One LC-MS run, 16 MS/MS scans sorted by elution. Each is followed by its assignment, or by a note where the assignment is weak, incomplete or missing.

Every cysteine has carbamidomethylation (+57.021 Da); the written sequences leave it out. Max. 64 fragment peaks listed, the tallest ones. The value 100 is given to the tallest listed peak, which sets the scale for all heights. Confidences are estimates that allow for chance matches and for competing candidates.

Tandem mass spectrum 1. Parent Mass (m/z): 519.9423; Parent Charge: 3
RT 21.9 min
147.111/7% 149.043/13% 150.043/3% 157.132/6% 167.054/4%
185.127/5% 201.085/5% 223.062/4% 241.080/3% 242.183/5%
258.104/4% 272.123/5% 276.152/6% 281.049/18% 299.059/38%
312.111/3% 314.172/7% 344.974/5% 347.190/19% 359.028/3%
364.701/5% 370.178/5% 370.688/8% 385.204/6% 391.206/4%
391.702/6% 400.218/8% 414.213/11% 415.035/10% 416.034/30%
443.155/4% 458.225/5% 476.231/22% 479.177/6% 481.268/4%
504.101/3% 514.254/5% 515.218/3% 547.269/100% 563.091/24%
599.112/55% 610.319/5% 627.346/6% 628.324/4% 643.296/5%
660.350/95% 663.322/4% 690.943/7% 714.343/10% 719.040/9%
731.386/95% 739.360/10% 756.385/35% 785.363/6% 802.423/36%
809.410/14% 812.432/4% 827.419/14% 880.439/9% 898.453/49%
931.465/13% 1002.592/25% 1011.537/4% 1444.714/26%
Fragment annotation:
y1 +K	147.111
y2 +E	276.152
y3 +A	347.190
y4 +E	476.231
y5 +A	547.269
y6 +L	660.350
y7 +A	731.386
y8 +A	802.423
y9 +E	931.465
y13	1444.714
b2 +LK	242.183
b5 +QEQ	627.346
b5(2+)	314.172
b6 +E	756.385
b7 +A	827.419
b7(2+)	414.213
b8 +A	898.453
b9 +L	1011.537
y4-18	458.225
y13-17(2+)	714.343
b4-18	481.268
b5-17	610.319
b6-17	739.360
b6-17(2+)	370.178
b7-18	809.410
b8-18	880.439
int(AL-28)	157.132
int(AL)	185.127
int(EA)	201.085
int(QE)	258.104
int(EAA)	272.123
int(EAAL)	385.204
int(KQEQ)	514.254
Sequences that fit:
  LKQEQEAALAEAEK (confident)
Calculated mass: 1556.8046 Da; Taxon: Drosophila melanogaster; Order not fixed by the main ion series: Q3-Q5

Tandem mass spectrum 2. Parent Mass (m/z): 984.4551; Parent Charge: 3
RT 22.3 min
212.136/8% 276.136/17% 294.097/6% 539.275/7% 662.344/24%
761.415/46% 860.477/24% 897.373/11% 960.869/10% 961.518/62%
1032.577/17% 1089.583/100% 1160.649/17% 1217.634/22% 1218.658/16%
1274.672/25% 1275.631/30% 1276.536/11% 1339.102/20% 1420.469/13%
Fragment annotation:
y6	662.344
y7 +V	761.415
y8 +V	860.477
y9 +T	961.518
y10 +A	1032.577
y11 +G	1089.583
y12 +A	1160.649
y13 +G	1217.634
y14 +G	1274.672
b2 +KM[Oxidation]	276.136
b2-64	212.136
Sequences that fit:
  KM[Oxidation]PPCATSADEAGSGGGSGGAGATVVNNSSLK (fairly confident)
Calculated mass: 2950.3397 Da; Order not fixed by the main ion series: K1-M2, P3-S18, N27-K32

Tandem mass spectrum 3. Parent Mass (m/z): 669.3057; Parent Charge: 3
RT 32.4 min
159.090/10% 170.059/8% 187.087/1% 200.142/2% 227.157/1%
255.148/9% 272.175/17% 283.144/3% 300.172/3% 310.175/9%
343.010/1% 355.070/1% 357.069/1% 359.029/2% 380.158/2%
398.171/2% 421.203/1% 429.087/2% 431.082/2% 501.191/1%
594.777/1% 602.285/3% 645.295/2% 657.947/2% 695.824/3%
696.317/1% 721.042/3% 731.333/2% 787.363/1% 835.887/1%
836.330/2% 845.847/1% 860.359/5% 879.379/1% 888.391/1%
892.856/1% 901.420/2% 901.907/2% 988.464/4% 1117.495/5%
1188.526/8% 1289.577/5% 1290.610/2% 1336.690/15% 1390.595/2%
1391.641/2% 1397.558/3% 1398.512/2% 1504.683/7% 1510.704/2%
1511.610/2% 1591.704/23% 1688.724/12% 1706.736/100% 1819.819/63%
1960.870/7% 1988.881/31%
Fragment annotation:
y2 +YK	310.175
y4 +YE	602.285
y5 +E	731.333
y6 +E	860.359
y7 +K	988.464
y8 +E	1117.495
y9 +A	1188.526
y9(2+)	594.777
y10 +T	1289.577
y10(2+)	645.295
y11(2+) +T	695.824
y12 +N	1504.683
y13 +S	1591.704
y14 +D	1706.736
y15 +L	1819.819
b2 +WL	300.172
y3-18	421.203
y13-18(2+)	787.363
y14-18	1688.724
y15-18(2+)	901.420
y15-17(2+)	901.907
a2	272.175
imm W	159.090
Sequences that fit:
  WLDSNTTAEKEEYEYK (confident)
Calculated mass: 2004.8953 Da; Taxon: Drosophila melanogaster; Order not fixed by the main ion series: Y13-E14, Y15-K16

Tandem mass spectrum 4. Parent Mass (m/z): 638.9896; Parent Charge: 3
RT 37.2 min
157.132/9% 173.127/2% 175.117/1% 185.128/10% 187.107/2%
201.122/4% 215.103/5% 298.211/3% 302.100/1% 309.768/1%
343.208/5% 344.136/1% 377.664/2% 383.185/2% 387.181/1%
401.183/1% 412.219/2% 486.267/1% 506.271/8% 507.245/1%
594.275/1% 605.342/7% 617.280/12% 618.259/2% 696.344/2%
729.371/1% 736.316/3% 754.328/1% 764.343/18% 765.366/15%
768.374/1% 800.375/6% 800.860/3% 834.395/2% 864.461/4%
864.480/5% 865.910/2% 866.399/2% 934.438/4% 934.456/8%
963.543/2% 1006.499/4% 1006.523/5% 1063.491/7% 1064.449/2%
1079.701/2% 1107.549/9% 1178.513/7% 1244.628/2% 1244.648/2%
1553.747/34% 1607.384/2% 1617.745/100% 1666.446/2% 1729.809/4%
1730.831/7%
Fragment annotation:
y1 +R	175.117
y3 +PA	343.208
y4 +Y	506.271
y5 +V	605.342
y6 +C	765.366
y6(2+)	383.185
y9 +AAV	1006.523
y10 +T	1107.549
y11 +H	1244.628
y12(2+) +M[Oxidation]	696.344
y14 +PE	1617.745
y15 +I	1730.831
y15(2+)	865.910
b2 +AL	185.128
b3 +I	298.211
y14-64	1553.747
y14-18(2+)	800.375
y14-17(2+)	800.860
a2	157.132
Sequences that fit:
  ALIPEM[Oxidation]HTAAVCVYPAR (confident)
Calculated mass: 1913.9492 Da; Order not fixed by the main ion series: A1-L2, P4-E5, A9-V11, P15-A16

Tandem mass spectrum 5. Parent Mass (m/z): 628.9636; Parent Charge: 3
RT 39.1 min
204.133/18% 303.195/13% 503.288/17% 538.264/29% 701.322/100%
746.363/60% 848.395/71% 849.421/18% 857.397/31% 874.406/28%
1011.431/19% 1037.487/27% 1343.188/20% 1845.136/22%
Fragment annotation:
y2 +GK	204.133
y5 +AEV	503.288
y7 +NE	746.363
y9 +YQ	1037.487
y15(2+)	874.406
b5	538.264
b6 +Y	701.322
b7 +F	848.395
y8-17	857.397
Sequences that fit:
  HIDTAYFYQNEAEVGK (fairly confident)
Calculated mass: 1883.8690 Da; Taxon: Drosophila melanogaster; Order not fixed by the main ion series: I2-A5, Y8-Q9, N10-E11, A12-V14, G15-K16

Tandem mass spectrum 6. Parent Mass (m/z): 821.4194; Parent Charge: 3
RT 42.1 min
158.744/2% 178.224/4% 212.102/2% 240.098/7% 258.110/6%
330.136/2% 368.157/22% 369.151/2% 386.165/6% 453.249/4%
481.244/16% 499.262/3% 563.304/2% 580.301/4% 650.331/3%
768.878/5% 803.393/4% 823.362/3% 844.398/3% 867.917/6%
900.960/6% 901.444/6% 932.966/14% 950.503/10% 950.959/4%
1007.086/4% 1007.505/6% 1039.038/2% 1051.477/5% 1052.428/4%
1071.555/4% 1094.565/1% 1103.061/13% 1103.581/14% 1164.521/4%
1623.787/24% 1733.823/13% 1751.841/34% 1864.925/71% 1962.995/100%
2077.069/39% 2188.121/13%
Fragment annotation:
y14(2+)	768.878
y15 +S	1623.787
y16 +Q	1751.841
y17 +I	1864.925
y17(2+)	932.966
y19 +IV	2077.069
y19(2+)	1039.038
y20(2+) +Q	1103.061
b2 +EQ	258.110
b3 +Q	386.165
y15-18(2+)	803.393
y16-18	1733.823
y16-17(2+)	867.917
y20-17	2188.121
y20-17(2+)	1094.565
b2-18	240.098
b3-18	368.157
b4-18	481.244
b5-18	580.301
Sequences that fit:
  EQQIVIQSSGGLSKDEIENM[Oxidation]IK (fairly confident)
Calculated mass: 2461.2370 Da; Taxon: Drosophila melanogaster; Order not fixed by the main ion series: E1-Q2, I4-V5, S9-K22

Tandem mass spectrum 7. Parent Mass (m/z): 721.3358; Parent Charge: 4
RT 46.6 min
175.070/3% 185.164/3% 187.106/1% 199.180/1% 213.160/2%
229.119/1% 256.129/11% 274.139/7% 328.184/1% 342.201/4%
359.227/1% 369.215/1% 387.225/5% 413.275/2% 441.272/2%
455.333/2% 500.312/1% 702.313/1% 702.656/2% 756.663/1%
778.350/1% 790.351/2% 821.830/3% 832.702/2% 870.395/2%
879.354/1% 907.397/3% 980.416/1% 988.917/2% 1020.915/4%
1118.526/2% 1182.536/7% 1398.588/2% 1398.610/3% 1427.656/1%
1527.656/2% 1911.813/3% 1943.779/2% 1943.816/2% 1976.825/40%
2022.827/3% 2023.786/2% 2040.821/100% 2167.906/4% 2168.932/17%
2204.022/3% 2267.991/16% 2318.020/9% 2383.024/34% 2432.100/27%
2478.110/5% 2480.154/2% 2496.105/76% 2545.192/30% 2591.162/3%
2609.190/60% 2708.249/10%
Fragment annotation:
y6	778.350
y7 +E	907.397
y9 +M[Oxidation]K	1182.536
y11 +TD	1398.588
y12 +E	1527.656
y13(2+) +D	821.830
y14(2+) +D	879.354
y15 +W	1943.779
y16 +P	2040.821
y16(2+)	1020.915
y17 +K	2168.932
y18 +V	2267.991
y18(3+)	756.663
y19 +D	2383.024
y20 +L	2496.105
y20(3+)	832.702
y21 +L	2609.190
b2 +SS	175.070
b3 +V	274.139
b4 +L	387.225
b5 +L	500.312
b22(3+)	870.395
b23 +V	2708.249
y9-64	1118.526
y16-64	1976.825
y16-18	2022.827
y16-17	2023.786
y16-64(2+)	988.917
y20-64	2432.100
y21-64	2545.192
b3-18	256.129
b4-18	369.215
b21-17	2478.110
b22-18	2591.162
a4	359.227
int(VL-28)	185.164
int(SV)	187.106
int(VL)	213.160
int(LD)	229.119
int(LLD)	342.201
int(SVLL)	413.275
int(VLLD)	441.272
Sequences that fit:
  SSVLLDVKPWDDETDM[Oxidation]KEM[Oxidation]ENNVR (confident)
Calculated mass: 2881.3110 Da; Taxon: Drosophila melanogaster; Order not fixed by the main ion series: T14-D15, M16-K17, M19-N22

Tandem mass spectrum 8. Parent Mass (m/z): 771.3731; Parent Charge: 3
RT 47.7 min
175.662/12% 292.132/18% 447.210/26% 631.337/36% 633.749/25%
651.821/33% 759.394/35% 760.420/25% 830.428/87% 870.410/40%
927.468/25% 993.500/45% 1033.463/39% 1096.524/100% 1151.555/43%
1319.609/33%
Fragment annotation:
y4	447.210
y6 +AL	631.337
y7 +Q	759.394
y8 +A	830.428
y9 +Y	993.500
y11 +GT	1151.555
b7	870.410
b8 +Y	1033.463
b11 +QGT	1319.609
Sequences that fit:
  YPEHPVFYQGTYAQALNDAK (fairly confident)
Calculated mass: 2311.0909 Da; Taxon: Drosophila melanogaster; Order not fixed by the main ion series: Y1-F7, G10-T11, A15-L16, N17-K20

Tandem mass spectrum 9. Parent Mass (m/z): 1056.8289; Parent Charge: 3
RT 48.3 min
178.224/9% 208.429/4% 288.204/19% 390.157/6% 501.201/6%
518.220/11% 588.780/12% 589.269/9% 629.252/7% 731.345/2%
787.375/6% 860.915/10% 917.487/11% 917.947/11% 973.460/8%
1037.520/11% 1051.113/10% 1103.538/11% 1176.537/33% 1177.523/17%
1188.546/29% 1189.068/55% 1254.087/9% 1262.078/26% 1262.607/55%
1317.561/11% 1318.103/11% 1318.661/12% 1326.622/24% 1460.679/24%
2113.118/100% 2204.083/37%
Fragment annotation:
y2 +LR	288.204
y10	1176.537
y10(2+)	588.780
y13 +GNI	1460.679
y14(2+) +L	787.375
y15(2+) +F	860.915
y19	2204.083
b4	390.157
b5 +Q	518.220
b5-17	501.201
b6-17	629.252
b12-18	1317.561
Sequences that fit:
  SSNTQQFGDNQQLFLGNIPHHASEDDLR (fairly confident)
Calculated mass: 3167.4657 Da; Taxon: Drosophila melanogaster; Order not fixed by the main ion series: S1-T4, Q6-D9, N10-L13, G16-I18, P19-D26, L27-R28

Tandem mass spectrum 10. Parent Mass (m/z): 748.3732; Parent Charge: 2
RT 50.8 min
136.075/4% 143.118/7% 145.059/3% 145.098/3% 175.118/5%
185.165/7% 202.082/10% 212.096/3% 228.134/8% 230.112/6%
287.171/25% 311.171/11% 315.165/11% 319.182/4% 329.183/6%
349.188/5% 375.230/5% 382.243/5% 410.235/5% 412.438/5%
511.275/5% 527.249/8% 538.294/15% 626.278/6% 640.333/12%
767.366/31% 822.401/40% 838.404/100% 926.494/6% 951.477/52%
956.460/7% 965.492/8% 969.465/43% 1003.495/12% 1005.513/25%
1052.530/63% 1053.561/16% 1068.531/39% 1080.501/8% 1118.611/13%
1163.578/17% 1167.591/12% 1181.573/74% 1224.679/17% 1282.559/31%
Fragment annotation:
y1 +R	175.118
y3 +SL	375.230
y4 +Y	538.294
y6 +ND	767.366
y7 +A	838.404
y8 +L	951.477
y9 +T	1052.530
y10 +E	1181.573
b2 +SG	145.059
b3 +G	202.082
b4 +I	315.165
y10-18	1163.578
b6-18	527.249
b7-18	640.333
a4	287.171
int(GGI)	228.134
imm Y	136.075
Sequences that fit:
  SGGIETLANDYSLR (confident)
Calculated mass: 1494.7314 Da; Taxon: Drosophila melanogaster; Order not fixed by the main ion series: S1-G2, N9-D10, S12-L13

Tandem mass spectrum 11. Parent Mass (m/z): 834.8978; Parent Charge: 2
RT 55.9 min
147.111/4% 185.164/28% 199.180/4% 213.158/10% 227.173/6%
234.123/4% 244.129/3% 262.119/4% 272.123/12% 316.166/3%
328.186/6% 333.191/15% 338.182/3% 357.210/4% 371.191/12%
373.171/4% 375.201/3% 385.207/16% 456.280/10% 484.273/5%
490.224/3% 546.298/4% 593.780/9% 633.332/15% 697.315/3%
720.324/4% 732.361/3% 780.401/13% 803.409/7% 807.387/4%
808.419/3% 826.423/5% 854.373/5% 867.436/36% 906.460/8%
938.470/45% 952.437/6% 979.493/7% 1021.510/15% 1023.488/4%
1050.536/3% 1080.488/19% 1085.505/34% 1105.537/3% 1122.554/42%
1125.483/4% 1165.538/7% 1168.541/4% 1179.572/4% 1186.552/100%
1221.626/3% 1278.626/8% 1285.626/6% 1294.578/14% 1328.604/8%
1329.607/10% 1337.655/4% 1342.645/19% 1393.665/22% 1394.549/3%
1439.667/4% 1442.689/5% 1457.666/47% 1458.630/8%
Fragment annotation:
y2 +YR	338.182
y8	952.437
y9 +A	1023.488
y10 +G	1080.488
y11 +V	1179.572
y12 +D	1294.578
b2 +NF	262.119
b3 +I	375.201
b4 +D	490.224
a2	234.123
Sequences that fit:
  NFIDVGAGVVDEDYR (fairly confident)
Calculated mass: 1667.7791 Da; Taxon: Drosophila melanogaster; Order not fixed by the main ion series: N1-F2, G8-D13, Y14-R15
Probable co-eluting peptide: VIDGVTM[Oxidation]ASFSNVWK, charge 2, m/z 835.42; its peaks: y1 147.111, b2 213.158, b3 328.186, y2 333.191, b4 385.207, b5 484.273, y5 633.332, b7 732.361, y6 780.401, y7 867.436, y8 938.470, y9 1085.505, y10 1186.552, y11 1285.626, y12 1342.645, y13 1457.666

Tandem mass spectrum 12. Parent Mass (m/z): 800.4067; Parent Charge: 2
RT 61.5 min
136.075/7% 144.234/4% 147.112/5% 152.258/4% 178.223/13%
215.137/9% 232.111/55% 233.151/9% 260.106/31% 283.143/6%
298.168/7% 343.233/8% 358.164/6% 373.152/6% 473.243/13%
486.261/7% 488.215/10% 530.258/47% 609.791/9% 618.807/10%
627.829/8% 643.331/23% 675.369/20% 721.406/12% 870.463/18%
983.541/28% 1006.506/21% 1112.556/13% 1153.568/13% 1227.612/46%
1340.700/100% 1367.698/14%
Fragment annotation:
y1 +K	147.112
y4 +PDN	473.243
y5 +G	530.258
y6 +L	643.331
y8 +NL	870.463
y9 +L	983.541
y11 +DE	1227.612
y12 +L	1340.700
b2 +CV	260.106
b4 +LD	488.215
y3-18	358.164
a2	232.111
Sequences that fit:
  CVLDELNLLGPDNK (confident)
Calculated mass: 1598.7974 Da; Taxon: Drosophila melanogaster; Order not fixed by the main ion series: C1-V2, N7-L8, P11-N13

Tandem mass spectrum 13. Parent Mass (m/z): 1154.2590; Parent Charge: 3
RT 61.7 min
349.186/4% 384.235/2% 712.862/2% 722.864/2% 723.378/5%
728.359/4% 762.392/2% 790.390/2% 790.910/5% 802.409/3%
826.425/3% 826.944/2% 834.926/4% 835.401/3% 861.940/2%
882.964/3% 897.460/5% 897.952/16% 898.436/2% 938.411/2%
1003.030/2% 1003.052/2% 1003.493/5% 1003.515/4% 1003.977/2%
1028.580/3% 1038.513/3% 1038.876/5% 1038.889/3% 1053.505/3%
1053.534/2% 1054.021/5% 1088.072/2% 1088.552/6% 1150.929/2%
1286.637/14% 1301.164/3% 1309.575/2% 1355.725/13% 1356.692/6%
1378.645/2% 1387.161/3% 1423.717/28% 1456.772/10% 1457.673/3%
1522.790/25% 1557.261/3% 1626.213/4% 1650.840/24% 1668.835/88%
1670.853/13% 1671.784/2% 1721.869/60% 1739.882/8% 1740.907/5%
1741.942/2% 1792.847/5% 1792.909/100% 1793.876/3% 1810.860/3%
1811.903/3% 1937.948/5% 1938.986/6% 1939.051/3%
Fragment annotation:
y8	802.409
y10 +LI	1028.580
y13 +PTE	1355.725
y14 +T	1456.772
y16 +PD	1668.835
y16(2+)	834.926
y17 +A	1739.882
y20 +GAA	1938.986
y22(2+) +HV	1088.072
b3 +KGY	349.186
b7	728.359
b12	1286.637
b13 +H	1423.717
b14 +V	1522.790
b15(2+) +G	790.390
b16 +A	1650.840
b17 +A	1721.869
b18 +A	1792.909
b21(2+) +PDT	1053.534
y16-17(2+)	826.425
y17-17(2+)	861.940
y18-17	1793.876
y18-17(2+)	897.460
Sequences that fit:
  KGYPPNAPYNAIHVGAAAPDTPTELINQLASGGR (fairly confident)
Calculated mass: 3459.7535 Da; Order not fixed by the main ion series: K1-Y3, P4-A7, P8-I12, P19-D20, P22-E24, N27-R34

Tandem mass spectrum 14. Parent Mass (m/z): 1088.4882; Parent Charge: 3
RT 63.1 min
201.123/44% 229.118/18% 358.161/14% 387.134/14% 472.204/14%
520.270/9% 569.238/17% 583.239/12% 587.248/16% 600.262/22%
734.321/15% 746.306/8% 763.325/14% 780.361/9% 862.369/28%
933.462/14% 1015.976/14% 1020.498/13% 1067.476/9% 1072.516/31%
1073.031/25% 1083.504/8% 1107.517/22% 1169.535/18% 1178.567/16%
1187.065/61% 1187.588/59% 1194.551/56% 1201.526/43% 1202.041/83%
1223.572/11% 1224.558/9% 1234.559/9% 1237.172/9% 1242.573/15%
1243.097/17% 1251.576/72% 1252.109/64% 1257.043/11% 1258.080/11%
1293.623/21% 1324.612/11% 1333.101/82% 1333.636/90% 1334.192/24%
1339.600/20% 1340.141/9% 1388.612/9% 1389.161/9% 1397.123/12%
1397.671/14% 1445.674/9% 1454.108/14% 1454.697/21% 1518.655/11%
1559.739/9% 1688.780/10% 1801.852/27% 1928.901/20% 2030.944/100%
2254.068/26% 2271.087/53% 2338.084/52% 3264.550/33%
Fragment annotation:
y10	1223.572
y21(2+)	1201.526
b3 +CPE	387.134
b5 +SL	587.248
b6 +F	734.321
b7 +Q	862.369
y21-64	2338.084
y22-17(2+)	1257.043
b5-18	569.238
Sequences that fit:
  CPESLFQPSFLGM[Oxidation]EACGIHETTYNSIMK (tentative)
Probable co-eluting peptide: DIENQYETQITQIEHEVSSSGQEVQSSAK, charge 3, m/z 1088.84; its peaks: b2 229.118, b3 358.161, b4 472.204, y5 520.270, b5 600.262, b6 763.325, y9 933.462, y10 1020.498, y12 1194.551, b10 1234.559, y13 1293.623, y16 1688.780, y17 1801.852

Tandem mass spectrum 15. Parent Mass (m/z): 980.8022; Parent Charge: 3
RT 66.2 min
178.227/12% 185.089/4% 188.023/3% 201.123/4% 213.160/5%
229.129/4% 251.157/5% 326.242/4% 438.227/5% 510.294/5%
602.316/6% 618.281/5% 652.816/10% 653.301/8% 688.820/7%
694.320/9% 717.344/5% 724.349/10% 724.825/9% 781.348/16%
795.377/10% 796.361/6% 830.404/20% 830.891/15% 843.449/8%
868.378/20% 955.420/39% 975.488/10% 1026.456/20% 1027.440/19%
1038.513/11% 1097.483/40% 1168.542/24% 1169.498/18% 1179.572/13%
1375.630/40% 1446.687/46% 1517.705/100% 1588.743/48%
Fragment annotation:
y6	694.320
y7 +S	781.348
y8 +S	868.378
y9 +S	955.420
y10 +A	1026.456
y11 +A	1097.483
y12 +A	1168.542
b2 +VL	213.160
b3 +I	326.242
b13	1375.630
b14 +A	1446.687
b15 +A	1517.705
b16 +A	1588.743
Sequences that fit:
  VLIFDDSDQEAAAAAAALAAASSSCNSSVK (fairly confident)
Calculated mass: 2939.3818 Da; Taxon: Drosophila melanogaster; Order not fixed by the main ion series: V1-L2, F4-A13, A17-L18, C25-K30

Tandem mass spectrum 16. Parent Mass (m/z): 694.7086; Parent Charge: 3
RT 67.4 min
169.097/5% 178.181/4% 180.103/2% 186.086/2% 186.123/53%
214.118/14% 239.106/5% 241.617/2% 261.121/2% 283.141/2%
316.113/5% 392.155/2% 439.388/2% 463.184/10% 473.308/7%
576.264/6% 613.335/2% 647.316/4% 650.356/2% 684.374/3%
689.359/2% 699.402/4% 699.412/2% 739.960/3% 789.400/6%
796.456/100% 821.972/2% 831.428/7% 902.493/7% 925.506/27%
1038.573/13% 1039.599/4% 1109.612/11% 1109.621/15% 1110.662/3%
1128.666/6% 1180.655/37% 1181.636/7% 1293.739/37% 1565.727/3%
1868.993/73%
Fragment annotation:
y4	473.308
y6 +PE	699.402
y7 +P	796.456
y8 +E	925.506
y9 +L	1038.573
y10 +A	1109.621
y11 +A	1180.655
y12 +L	1293.739
y17	1868.993
b2 +NV	214.118
a2	186.123
int(DEA)	316.113
int(FDEA)	463.184
Sequences that fit:
  NVFDEAILAALEPPEPTKK (confident)
Calculated mass: 2081.1045 Da; Taxon: Drosophila melanogaster; Order not fixed by the main ion series: N1-V2, F3-I7, P14-E15, P16-K19

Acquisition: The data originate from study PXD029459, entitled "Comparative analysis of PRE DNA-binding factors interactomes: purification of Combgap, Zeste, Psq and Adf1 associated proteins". Derived from Drosophila melanogaster. Proteolysis: trypsin. MS/MS acquired on Orbitrap Fusion Lumos.